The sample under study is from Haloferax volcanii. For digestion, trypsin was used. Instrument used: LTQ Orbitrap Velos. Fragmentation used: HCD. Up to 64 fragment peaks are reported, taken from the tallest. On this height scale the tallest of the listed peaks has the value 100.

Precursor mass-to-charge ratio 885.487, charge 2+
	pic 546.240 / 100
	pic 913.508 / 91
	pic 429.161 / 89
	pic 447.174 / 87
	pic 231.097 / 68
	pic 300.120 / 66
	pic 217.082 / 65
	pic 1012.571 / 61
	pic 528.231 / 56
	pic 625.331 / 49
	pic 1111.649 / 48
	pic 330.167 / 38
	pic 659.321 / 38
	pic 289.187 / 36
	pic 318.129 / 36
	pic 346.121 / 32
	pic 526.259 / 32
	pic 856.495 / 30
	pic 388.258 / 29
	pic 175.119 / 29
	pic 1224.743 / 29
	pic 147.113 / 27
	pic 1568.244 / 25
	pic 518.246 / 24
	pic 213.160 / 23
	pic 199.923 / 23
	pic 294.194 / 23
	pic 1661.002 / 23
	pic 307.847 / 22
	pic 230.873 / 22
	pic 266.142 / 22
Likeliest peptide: TDTEVIVVGGGPSGLVAAK
Confidence: 99%
Other contenders: -
Modifications: none; Elemental formula: C77H132N20O27; Theoretical neutral mass: 1768.9571 Da; Intensity explained: 78%; Bond coverage: 11 of 18; Species: Haloferax volcanii
Matched peaks: y1 = 147.113, y3 = 289.187, y4 = 388.258, y10 = 856.495, y11 = 913.508, y12 = 1012.571, y13 = 1111.649, y14 = 1224.743, b2 = 217.082, b3 = 318.129, b4 = 447.174, b5 = 546.240, b6 = 659.321, b3-H2O = 300.120, b4-H2O = 429.161, b5-H2O = 528.231, a5 = 518.246, int(VI) = 213.160, int(TE) = 231.097, int(TEV) = 330.167